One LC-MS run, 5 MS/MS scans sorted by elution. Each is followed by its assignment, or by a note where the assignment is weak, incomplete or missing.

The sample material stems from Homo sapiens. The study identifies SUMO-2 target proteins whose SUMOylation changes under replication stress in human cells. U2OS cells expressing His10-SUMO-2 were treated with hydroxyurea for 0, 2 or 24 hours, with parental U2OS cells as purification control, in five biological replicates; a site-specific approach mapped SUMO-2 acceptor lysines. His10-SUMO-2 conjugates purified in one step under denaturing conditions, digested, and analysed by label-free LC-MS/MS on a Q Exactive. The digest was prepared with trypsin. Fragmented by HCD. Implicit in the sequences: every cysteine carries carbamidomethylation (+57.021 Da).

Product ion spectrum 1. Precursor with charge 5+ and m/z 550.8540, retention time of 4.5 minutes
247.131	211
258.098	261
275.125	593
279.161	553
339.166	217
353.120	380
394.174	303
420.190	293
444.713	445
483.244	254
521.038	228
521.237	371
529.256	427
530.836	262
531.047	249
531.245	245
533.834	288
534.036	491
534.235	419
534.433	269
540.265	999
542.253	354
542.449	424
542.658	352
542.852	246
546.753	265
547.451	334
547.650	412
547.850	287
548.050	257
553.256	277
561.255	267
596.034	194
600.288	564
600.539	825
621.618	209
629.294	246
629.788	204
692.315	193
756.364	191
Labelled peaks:
483.244,y5
540.265,y6 +G
339.166,y7^2 +H
444.713,y10^2 +GPG
353.120,b3 +[Carbamyl]-GHD
621.618,b16^3
547.451,prec-NH3^5
547.650,prec-NH3^5 13C
547.850,prec-NH3^5 13C2
548.050,prec-NH3^5 13C3
Rank 1: [Carbamyl]-GHDHRGPPPHEHRGHDGPGHGGGGHR
Est. probability: 60%

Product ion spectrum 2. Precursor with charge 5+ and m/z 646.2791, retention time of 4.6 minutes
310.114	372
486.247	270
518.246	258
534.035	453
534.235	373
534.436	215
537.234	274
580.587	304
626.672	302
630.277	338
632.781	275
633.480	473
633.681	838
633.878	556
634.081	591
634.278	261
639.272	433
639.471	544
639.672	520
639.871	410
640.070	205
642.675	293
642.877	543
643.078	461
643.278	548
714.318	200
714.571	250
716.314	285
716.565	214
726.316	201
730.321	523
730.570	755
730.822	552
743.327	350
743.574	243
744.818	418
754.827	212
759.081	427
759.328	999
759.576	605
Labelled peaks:
518.246,y8^2
632.781,y11^2 +GGD
310.114,b3 +GHD
744.818,b16^2
580.587,b19^3 +GGH
486.247,y8-CH4SO^2
633.480,prec-CH4SO^5
642.675,prec-H2O^5
642.877,prec-NH3^5
633.681,prec-CH4SO^5 13C
633.878,prec-CH4SO^5 13C2
634.081,prec-CH4SO^5 13C3
643.078,prec-NH3^5 13C
643.278,prec-NH3^5 13C2
Rank 1: GHDGPGHGGGGHRGHDGGHSHGGDM[Oxidation]SNRPVCR
Est. probability: 60%

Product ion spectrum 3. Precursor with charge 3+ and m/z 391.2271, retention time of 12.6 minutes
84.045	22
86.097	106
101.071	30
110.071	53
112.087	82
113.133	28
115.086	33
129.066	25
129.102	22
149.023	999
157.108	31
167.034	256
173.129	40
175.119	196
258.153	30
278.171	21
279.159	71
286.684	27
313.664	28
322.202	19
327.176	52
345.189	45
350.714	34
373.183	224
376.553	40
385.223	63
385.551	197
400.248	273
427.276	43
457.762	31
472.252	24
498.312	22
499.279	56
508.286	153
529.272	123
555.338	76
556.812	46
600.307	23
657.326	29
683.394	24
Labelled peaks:
175.119,y1 +R
286.684,y5^2
322.202,y6^2 +A
350.714,y7^2 +G
400.248,y8^2 +V
457.762,y9^2 +D
508.286,y10^2 +T
258.153,b2 +RT
373.183,b3 +D
472.252,b4 +V
529.272,b5 +G
600.307,b6 +A
657.326,b7 +G
499.279,b10^2 +ALR
157.108,y1-H2O
427.276,y3-NH3
498.312,y4-NH3
555.338,y5-NH3
278.171,y5-NH3^2
683.394,y7-NH3
345.189,a3
385.223,prec-H2O^3
385.551,prec-NH3^3
101.071,internal GA-CO
129.066,internal GA
86.097,imm. L/I
112.087,imm. R-NH3
Rank 1: RTDVGAGALRR
Est. probability: 99%

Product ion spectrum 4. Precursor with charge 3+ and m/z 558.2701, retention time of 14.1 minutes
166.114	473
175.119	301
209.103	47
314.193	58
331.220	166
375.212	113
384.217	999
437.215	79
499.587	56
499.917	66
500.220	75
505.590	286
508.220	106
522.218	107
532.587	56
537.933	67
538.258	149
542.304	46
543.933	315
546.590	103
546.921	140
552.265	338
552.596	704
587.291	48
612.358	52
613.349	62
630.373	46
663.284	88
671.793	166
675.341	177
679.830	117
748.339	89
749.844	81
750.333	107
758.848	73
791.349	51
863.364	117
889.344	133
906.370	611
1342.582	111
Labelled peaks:
175.119,y1 +R
331.220,y2 +R
166.114,y2^2
630.373,y5 +AID
384.217,y6^2 +H
587.291,y9^2 +YQD
679.830,y11^2 +GQ
505.590,y12^3 +R
500.220,b4
663.284,b5 +Y
791.349,b6 +Q
906.370,b7 +D
522.218,b8^2 +H
1342.582,b11 +AID
671.793,b11^2
749.844,b12^2 +R
314.193,y2-NH3
542.304,y4-NH3
612.358,y5-H2O
375.212,y6-H2O^2
889.344,b7-NH3
552.265,prec-H2O^3
552.596,prec-NH3^3
209.103,internal HA
437.215,internal DHAI
Rank 1: [Carbamyl]-DRGQYQDHAIDRR
Est. probability: 99%

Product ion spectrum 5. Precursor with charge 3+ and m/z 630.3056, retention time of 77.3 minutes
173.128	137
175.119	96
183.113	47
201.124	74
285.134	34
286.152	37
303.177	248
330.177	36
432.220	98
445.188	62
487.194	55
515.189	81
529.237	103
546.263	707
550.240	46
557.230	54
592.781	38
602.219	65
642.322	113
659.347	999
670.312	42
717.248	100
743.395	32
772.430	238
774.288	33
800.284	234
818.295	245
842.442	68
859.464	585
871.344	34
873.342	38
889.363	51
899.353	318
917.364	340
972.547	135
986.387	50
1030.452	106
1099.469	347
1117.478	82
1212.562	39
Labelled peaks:
175.119,y1 +R
303.177,y2 +Q
432.220,y3 +E
546.263,y4 +N
659.347,y5 +L
330.177,y5^2
772.430,y6 +I
859.464,y7 +S
972.547,y8 +L
515.189,b4
602.219,b5 +S
717.248,b6 +D
818.295,b7 +T
917.364,b8 +V
1030.452,b9 +L
1117.478,b10 +S
286.152,y2-NH3
529.237,y4-NH3
642.322,y5-NH3
842.442,y7-NH3
800.284,b7-H2O
899.353,b8-H2O
1099.469,b10-H2O
550.240,b10-H2O^2
1212.562,b11-H2O
487.194,a4
889.363,a8
173.128,internal TV-CO
183.113,internal TV-H2O
201.124,internal TV
285.134,internal FH
Rank 1: DDFHSDTVLSILNEQR
Est. probability: 99%